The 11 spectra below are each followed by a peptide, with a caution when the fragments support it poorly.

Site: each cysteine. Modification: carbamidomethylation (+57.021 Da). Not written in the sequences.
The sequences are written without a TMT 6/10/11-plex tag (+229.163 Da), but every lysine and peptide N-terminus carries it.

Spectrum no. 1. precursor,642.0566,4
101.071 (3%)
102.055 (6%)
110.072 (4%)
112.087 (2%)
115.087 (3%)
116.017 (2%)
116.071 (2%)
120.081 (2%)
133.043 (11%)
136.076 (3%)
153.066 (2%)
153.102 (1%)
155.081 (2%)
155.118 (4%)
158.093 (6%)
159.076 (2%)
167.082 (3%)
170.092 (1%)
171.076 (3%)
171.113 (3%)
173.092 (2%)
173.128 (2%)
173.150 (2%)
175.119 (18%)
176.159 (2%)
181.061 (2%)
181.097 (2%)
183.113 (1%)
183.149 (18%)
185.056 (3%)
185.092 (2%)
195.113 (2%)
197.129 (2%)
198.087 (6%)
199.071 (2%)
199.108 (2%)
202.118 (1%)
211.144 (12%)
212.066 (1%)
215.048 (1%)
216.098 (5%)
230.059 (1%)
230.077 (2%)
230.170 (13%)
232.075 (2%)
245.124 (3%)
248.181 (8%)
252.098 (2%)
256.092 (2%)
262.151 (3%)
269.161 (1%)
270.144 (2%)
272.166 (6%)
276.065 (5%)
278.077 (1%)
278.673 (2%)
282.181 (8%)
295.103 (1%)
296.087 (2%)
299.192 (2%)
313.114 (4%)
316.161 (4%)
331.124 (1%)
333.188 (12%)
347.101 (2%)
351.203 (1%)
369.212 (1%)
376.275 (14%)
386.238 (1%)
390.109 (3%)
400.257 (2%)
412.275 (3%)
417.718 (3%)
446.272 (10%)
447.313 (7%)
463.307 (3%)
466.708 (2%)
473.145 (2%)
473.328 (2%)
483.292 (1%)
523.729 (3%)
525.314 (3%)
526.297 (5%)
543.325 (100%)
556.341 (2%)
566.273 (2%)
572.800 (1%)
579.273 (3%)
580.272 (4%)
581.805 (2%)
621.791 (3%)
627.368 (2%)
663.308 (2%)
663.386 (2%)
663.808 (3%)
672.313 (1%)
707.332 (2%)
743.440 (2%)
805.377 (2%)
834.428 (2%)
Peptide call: unassigned
Measured neutral mass: 2564.197 Da

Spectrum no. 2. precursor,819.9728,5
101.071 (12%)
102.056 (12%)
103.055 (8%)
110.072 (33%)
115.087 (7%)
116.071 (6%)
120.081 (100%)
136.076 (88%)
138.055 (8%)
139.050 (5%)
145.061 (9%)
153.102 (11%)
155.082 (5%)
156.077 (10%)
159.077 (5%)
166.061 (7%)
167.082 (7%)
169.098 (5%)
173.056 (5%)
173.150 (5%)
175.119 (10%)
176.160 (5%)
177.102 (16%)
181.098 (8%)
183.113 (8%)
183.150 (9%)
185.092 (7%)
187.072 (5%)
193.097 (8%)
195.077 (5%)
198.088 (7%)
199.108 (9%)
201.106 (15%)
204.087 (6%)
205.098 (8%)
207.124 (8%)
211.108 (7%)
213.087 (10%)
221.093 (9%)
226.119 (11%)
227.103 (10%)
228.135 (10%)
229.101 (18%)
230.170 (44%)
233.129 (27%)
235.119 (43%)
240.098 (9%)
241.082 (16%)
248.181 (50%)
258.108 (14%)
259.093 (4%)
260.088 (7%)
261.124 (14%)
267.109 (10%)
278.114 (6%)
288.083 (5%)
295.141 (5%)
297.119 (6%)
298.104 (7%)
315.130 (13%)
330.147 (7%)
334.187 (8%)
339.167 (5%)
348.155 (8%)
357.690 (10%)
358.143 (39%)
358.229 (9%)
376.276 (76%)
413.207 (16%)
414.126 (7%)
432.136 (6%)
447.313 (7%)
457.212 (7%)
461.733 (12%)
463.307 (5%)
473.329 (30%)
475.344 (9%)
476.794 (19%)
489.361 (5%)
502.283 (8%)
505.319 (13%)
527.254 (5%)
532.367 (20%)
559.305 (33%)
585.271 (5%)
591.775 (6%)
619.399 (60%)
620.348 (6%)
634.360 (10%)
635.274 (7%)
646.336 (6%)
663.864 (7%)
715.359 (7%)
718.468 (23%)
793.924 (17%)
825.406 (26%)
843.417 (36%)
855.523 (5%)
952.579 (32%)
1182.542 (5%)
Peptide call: no peptide assigned
Measured neutral mass: 4094.828 Da

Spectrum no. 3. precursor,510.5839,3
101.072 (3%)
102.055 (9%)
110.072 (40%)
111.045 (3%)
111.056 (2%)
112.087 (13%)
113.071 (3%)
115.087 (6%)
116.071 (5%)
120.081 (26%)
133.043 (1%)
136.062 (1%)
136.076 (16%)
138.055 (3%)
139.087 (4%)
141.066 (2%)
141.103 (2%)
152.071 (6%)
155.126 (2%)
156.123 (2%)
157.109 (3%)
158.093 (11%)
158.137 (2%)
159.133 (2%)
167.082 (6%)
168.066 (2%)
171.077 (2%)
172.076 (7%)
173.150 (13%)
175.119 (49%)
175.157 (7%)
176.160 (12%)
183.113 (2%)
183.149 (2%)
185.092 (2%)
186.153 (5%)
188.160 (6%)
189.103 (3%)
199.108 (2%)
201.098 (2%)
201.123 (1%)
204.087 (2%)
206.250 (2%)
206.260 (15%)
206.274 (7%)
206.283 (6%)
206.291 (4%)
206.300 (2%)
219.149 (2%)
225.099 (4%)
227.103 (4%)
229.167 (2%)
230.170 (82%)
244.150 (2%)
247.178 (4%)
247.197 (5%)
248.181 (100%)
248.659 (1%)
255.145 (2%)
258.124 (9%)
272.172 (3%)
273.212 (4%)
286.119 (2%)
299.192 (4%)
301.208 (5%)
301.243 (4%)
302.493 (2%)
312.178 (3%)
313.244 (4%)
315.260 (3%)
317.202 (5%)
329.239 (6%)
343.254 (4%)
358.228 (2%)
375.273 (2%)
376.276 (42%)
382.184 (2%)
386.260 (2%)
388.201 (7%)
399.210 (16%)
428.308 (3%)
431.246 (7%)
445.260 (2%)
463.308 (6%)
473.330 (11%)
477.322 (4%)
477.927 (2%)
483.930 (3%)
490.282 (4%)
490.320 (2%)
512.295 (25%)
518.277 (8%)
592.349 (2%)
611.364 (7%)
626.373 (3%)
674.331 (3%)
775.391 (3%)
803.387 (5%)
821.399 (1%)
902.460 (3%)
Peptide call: SNSSS(ph)FVLSHR
Confidence: 0.65
Not ruled out: SNSS(ph)SFVLSHR [0.35]
The doubt is over which residue is modified.
Protein's organism: Homo sapiens
Measured neutral mass: 1528.730 Da
Ions assigned, assuming the first: [(110.072, "imm. H"), (112.087, "imm. R-NH3"), (120.081, "imm. F"), (157.109, "y1-H2O"), (158.093, "y1-NH3"), (175.119, "y1"), (230.170, "intact tag"), (312.178, "y2"), (317.202, "b1"), (382.184, "y3-NH3"), (399.210, "y3"), (431.246, "b2"), (477.927, "parent-H3PO4^3"), (490.282, "a3"), (512.295, "y4"), (518.277, "b3"), (611.364, "y5"), (674.331, "b5-H3PO4"), (821.399, "b6-H3PO4")]

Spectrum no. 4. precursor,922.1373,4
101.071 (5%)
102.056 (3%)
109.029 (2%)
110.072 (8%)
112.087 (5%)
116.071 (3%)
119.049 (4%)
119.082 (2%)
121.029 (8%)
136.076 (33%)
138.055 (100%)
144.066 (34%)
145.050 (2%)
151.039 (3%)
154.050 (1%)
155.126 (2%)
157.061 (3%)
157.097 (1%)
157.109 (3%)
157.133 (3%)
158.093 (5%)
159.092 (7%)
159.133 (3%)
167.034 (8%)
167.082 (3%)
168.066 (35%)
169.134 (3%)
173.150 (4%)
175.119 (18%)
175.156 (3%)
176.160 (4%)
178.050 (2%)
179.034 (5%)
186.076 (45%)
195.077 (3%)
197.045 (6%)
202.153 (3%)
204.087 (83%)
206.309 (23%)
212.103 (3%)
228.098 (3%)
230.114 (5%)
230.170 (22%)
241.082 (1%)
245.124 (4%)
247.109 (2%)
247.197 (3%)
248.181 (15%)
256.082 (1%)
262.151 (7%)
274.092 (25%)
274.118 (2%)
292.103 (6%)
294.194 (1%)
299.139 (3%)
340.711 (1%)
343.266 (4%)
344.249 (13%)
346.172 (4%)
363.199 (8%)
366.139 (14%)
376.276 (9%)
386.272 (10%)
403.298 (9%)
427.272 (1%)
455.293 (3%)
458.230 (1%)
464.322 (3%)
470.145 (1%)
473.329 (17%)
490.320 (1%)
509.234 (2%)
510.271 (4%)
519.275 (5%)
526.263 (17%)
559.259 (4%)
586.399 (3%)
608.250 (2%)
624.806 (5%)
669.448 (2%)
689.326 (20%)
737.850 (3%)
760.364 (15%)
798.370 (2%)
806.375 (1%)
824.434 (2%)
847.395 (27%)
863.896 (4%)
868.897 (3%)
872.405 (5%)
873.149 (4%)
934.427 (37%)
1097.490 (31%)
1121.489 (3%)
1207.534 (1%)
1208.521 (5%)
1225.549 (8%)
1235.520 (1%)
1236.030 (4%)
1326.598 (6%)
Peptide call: no confident match
Measured neutral mass: 3684.520 Da

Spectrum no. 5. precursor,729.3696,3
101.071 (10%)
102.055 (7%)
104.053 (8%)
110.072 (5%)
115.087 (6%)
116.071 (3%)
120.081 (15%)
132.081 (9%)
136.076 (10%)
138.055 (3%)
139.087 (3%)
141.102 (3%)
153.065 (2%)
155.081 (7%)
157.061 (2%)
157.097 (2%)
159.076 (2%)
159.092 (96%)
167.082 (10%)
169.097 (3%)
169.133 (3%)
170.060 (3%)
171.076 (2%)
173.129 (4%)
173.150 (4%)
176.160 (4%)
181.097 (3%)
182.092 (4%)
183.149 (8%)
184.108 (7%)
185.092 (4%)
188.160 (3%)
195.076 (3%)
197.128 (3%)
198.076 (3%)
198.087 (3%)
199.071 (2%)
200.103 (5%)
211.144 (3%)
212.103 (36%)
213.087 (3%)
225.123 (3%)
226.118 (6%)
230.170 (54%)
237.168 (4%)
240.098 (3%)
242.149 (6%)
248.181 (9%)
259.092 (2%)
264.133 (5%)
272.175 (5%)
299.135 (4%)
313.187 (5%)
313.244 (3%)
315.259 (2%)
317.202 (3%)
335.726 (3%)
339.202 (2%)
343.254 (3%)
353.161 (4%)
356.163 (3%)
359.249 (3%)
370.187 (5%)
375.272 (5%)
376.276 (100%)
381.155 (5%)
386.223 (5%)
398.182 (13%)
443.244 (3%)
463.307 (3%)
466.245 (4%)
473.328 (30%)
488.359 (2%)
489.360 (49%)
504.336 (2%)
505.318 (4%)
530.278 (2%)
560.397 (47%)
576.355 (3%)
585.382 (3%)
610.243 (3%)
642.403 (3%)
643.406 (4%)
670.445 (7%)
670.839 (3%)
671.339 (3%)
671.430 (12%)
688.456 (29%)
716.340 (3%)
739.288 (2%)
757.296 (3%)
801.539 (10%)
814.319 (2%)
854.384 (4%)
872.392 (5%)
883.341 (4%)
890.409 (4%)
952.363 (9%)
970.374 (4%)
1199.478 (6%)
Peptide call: SS(ph)GSEGSSPNWLQALK
Confidence: 0.90
Not ruled out: SSGS(ph)EGSSPNWLQALK [0.10]
The doubt is over which residue is modified.
Explained intensity: 66%
Protein's organism: Homo sapiens
Measured neutral mass: 2185.087 Da
Ions assigned, assuming the first: [(101.071, "imm. Q"), (102.055, "imm. E"), (157.097, "internal-SP-CO"), (159.092, "imm. W"), (167.082, "internal-SP-H2O"), (184.108, "internal-PN-CO"), (185.092, "internal-SP"), (200.103, "internal-QA"), (212.103, "internal-PN"), (230.170, "intact tag"), (242.149, "internal-LQ"), (299.135, "internal-SPN"), (313.187, "internal-LQA"), (317.202, "b1"), (359.249, "y1-NH3"), (376.276, "y1"), (386.223, "b2-H3PO4"), (398.182, "internal-PNW"), (443.244, "b3-H3PO4"), (489.360, "y2"), (530.278, "b4-H3PO4"), (560.397, "y3"), (610.243, "b4-H2O"), (670.445, "y4-H2O"), (671.430, "y4-NH3"), (688.456, "y4"), (716.340, "b6-H3PO4"), (739.288, "b5-H2O"), (757.296, "b5"), (801.539, "y5"), (814.319, "b6"), (883.341, "b7-H2O"), (890.409, "b8-H3PO4"), (970.374, "b8-H2O"), (1199.478, "b10")]

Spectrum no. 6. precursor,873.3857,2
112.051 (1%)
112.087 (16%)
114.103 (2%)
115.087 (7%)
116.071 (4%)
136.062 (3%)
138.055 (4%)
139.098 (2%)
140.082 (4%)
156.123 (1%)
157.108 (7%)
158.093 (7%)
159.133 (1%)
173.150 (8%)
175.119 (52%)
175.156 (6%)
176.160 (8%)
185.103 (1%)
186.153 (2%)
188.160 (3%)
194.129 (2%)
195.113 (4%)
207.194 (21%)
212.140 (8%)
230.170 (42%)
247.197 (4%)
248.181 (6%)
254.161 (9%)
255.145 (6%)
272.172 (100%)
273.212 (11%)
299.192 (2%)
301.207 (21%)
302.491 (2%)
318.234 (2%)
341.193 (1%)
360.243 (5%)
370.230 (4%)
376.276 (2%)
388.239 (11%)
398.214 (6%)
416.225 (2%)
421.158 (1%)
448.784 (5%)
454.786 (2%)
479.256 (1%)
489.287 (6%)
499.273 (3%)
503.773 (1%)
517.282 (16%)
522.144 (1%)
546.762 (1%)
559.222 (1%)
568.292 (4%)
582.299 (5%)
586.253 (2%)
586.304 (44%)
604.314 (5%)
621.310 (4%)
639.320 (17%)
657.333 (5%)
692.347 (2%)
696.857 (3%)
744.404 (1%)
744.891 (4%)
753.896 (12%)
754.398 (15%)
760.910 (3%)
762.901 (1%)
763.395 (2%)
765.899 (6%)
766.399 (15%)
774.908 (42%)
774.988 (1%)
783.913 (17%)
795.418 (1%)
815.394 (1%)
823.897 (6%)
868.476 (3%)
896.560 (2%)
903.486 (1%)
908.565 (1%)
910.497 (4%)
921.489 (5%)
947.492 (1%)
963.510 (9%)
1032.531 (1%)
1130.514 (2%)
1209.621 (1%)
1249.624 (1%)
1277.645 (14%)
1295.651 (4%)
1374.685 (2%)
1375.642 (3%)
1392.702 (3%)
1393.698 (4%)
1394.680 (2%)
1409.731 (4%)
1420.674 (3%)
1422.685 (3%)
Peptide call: no reliable match
Measured neutral mass: 1744.757 Da

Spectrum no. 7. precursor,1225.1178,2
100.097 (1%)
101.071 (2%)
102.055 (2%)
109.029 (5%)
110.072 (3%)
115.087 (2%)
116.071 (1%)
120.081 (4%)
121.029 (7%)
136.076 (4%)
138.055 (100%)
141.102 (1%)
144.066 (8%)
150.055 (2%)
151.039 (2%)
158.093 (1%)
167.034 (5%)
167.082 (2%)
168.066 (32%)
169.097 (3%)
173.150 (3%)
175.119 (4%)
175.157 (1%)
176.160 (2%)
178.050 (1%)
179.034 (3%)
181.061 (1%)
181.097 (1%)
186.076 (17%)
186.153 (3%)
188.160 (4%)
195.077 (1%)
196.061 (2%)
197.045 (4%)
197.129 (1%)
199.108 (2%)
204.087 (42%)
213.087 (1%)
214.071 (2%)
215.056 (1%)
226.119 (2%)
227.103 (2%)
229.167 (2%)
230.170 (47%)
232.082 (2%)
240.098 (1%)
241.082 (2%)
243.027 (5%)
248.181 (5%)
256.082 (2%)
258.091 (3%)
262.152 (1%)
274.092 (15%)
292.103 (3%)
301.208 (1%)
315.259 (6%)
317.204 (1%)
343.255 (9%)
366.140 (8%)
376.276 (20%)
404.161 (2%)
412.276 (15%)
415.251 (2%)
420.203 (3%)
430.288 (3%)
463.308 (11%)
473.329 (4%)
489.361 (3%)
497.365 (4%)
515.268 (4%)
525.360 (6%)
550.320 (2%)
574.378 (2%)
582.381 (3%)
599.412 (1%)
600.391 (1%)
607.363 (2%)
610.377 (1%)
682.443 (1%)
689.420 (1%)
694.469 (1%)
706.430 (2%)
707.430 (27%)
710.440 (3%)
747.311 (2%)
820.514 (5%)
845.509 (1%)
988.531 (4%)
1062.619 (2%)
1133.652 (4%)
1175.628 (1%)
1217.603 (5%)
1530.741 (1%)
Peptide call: unknown
Measured neutral mass: 2448.221 Da

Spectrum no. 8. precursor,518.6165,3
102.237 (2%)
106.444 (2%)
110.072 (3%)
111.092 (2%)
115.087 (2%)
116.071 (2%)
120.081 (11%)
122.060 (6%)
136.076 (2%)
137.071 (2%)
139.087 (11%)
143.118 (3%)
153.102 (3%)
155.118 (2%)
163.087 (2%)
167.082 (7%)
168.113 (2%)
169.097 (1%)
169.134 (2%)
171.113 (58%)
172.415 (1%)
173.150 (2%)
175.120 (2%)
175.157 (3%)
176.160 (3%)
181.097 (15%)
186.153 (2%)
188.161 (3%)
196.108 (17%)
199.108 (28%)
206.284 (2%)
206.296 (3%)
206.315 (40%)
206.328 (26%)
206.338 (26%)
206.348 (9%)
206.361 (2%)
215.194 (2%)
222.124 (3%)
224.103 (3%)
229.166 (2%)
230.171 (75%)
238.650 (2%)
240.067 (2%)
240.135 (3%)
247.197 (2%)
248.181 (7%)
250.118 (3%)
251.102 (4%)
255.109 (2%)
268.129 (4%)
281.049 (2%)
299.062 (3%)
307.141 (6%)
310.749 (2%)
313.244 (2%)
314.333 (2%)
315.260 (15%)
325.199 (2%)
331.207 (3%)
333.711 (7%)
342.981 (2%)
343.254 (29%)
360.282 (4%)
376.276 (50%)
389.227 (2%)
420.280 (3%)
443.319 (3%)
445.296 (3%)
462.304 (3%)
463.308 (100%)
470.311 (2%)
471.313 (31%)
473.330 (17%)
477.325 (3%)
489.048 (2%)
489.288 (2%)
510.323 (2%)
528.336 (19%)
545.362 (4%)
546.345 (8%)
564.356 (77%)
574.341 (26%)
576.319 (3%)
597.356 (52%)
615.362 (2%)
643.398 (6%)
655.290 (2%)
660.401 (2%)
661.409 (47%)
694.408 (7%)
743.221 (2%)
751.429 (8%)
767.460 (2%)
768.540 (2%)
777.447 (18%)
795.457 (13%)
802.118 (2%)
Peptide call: LQGS(ph)PTPTSK
Confidence: 0.80
Not ruled out: LQGSPT(ph)PTSK [0.20]
The doubt is over which residue is modified.
Protein's organism: Homo sapiens
Measured neutral mass: 1552.828 Da
Ions assigned, assuming the first: [(171.113, "internal-PT-CO"), (181.097, "internal-PT-H2O"), (199.108, "internal-PT"), (230.171, "intact tag"), (315.260, "a1"), (331.207, "y4^2"), (343.254, "b1"), (376.276, "y1"), (443.319, "a2"), (445.296, "y2-H2O"), (463.308, "y2"), (471.313, "b2"), (510.323, "b3-H2O"), (528.336, "b3"), (546.345, "y3-H2O"), (564.356, "y3"), (597.356, "b4-H3PO4"), (643.398, "y4-H2O"), (661.409, "y4"), (694.408, "b5-H3PO4"), (795.457, "b6-H3PO4")]

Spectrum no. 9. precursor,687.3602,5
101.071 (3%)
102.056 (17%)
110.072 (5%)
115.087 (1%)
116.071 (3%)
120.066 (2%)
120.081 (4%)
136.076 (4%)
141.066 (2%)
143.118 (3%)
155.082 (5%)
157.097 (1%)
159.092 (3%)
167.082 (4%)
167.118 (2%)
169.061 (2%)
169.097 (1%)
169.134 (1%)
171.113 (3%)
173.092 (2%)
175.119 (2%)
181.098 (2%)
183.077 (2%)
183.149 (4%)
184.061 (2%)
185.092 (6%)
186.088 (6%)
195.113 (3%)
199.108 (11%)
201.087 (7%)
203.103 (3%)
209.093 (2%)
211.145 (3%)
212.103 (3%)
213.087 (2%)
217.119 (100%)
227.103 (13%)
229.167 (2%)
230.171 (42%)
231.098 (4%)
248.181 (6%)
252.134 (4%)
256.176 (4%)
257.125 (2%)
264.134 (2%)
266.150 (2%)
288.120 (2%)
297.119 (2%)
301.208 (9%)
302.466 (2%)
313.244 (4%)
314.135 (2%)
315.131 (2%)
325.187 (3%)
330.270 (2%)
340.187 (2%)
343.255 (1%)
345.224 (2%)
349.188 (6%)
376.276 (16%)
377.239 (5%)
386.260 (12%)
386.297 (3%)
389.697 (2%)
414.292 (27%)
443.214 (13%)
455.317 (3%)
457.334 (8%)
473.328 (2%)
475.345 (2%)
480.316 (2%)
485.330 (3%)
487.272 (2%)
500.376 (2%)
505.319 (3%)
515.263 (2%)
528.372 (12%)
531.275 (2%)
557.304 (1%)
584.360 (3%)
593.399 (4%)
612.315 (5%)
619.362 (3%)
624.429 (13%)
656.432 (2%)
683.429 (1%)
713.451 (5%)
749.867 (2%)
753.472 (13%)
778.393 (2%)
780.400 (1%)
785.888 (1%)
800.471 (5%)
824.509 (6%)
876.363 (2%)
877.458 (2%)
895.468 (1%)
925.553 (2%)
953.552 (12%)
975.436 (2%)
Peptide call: not identified
Measured neutral mass: 3431.765 Da

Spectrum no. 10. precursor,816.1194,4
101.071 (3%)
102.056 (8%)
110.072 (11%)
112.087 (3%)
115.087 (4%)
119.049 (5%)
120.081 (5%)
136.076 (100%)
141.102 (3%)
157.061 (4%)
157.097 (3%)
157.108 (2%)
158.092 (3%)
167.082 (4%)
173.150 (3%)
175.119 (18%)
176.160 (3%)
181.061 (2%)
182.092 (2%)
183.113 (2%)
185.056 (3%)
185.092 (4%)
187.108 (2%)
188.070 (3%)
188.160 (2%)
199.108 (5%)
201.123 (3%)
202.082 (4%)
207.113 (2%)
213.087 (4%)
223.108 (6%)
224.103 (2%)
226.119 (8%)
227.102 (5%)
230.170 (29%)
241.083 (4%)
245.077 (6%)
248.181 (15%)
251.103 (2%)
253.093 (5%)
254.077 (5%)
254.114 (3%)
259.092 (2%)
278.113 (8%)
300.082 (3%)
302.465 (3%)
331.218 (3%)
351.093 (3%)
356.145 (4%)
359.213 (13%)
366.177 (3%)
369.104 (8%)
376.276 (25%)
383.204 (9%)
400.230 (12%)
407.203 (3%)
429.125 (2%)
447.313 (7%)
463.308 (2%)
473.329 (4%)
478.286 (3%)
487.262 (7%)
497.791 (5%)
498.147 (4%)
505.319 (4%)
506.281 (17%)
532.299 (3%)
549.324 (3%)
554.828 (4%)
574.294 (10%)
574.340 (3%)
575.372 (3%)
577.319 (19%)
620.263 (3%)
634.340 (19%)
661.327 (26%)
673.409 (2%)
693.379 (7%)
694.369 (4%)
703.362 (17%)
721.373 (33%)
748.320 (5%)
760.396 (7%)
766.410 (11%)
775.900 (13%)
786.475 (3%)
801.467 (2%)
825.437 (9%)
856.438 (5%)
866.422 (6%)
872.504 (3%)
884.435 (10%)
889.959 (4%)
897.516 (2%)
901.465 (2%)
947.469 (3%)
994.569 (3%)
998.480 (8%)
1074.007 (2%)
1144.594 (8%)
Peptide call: none found
Measured neutral mass: 3260.448 Da

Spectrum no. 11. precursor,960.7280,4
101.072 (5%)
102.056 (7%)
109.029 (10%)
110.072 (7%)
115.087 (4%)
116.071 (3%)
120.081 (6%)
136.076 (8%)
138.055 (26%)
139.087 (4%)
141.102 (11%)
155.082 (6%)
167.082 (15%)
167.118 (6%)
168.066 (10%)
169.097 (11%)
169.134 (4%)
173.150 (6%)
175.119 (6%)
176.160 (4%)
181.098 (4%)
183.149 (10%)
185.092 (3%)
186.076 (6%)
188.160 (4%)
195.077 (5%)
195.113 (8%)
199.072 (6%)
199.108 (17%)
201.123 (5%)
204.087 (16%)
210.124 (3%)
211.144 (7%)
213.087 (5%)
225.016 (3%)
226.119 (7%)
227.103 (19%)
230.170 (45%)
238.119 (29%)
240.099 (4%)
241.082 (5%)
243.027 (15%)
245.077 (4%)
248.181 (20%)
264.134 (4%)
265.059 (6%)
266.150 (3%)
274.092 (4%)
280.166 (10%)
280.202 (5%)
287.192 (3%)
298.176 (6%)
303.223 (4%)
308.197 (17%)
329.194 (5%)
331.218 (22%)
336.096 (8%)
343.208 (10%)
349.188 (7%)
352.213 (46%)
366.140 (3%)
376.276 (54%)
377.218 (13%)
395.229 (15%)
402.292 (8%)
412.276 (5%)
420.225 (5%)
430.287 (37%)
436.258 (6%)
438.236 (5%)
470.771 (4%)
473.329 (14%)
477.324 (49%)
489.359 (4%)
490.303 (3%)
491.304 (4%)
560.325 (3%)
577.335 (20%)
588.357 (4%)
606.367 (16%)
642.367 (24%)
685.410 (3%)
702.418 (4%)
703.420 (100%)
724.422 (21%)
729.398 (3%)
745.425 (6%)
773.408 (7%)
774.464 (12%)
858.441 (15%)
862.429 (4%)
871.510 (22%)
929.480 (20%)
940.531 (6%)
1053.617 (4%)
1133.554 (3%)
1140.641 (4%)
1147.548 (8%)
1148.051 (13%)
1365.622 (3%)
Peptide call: unknown
Measured neutral mass: 3838.883 Da

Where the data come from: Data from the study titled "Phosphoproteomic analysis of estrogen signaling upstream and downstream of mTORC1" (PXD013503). Sample species: Homo sapiens. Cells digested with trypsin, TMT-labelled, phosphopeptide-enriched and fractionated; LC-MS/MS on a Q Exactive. MS used: Q Exactive.